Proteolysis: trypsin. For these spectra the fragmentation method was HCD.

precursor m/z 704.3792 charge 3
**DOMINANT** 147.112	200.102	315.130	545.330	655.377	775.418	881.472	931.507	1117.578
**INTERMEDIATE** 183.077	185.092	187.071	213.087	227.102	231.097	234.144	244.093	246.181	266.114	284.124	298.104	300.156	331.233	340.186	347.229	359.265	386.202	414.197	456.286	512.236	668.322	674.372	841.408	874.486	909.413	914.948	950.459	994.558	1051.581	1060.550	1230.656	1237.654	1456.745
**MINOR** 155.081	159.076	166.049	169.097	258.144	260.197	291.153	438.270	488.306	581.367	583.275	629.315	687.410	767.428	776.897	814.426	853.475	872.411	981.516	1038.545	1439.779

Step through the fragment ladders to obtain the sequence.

The precursor appears at m/z 704.3792 with charge 3+; its neutral mass is 2110.116 Da.

y fragments, read from the C-terminus, starting with one water and one proton (19.018):
y1 147.112: +128.094 = K
y2 246.181: +99.069 = V
y3 359.265: +113.084 = L/I
y4 488.306: +129.041 = E
y5 545.330: +57.024 = G
y6 674.372: +129.042 = E
y7 775.418: +101.046 = T
y8 874.486: +99.068 = V
y9 931.507: +57.021 = G
y10 1060.550: +129.043 = E
y11 1117.578: +57.028 = G
y12 1230.656: +113.078 = L/I
y14 1456.745: +226.089 = possibly E + P (order not shown)
How far from the last y ion to MH+? 654.38 = an unresolved gap

b series, N-terminal residue first, counted from a proton (1.007):
b2 200.102: +199.095 = possibly A + Q (order not shown)
b3 315.130: +115.028 = D
b4 414.197: +99.067 = V
b6 655.377: +241.180 = possibly K + L/I (order not shown)
b8 881.472: +226.095 = possibly E + P (order not shown)
b9 994.558: +113.086 = L/I
b10 1051.581: +57.023 = G

Putting the steps together: (199.095 Da)DV(241.180 Da)(226.095 Da)LGEGVTEGELVK. This is not a full sequence. Any L could be I.

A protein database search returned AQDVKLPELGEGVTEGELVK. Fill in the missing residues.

Gap 199.095 -> AQ (199.096)
Gap 241.180 -> KL (241.179)
Gap 226.095 -> PE (226.095)
Whole peptide: calculated 2110.116 Da, measured 2110.116.

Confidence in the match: 0.99
Identified fragments:
* 147.112 = y1
* 246.181 = y2
* 359.265 = y3
* 488.306 = y4
* 545.330 = y5
* 674.372 = y6
* 775.418 = y7
* 874.486 = y8
* 931.507 = y9
* 1060.550 = y10
* 1117.578 = y11
* 1230.656 = y12
* 1456.745 = y14
* 200.102 = b2
* 315.130 = b3
* 414.197 = b4
* 655.377 = b6
* 881.472 = b8
* 994.558 = b9
* 1051.581 = b10
* 183.077 = b2-NH3
* 298.104 = b3-NH3
* 386.202 = a4
* 853.475 = a8
* 159.076 = internal-GE-CO
* 187.071 = internal-GE
* 213.087 = internal-TE-H2O
* 227.102 = internal-PE
* 231.097 = internal-TE
* 244.093 = internal-QD
* 258.144 = internal-GVT
* 300.156 = internal-ELG
* 340.186 = internal-LPE
* 583.275 = internal-PELGEG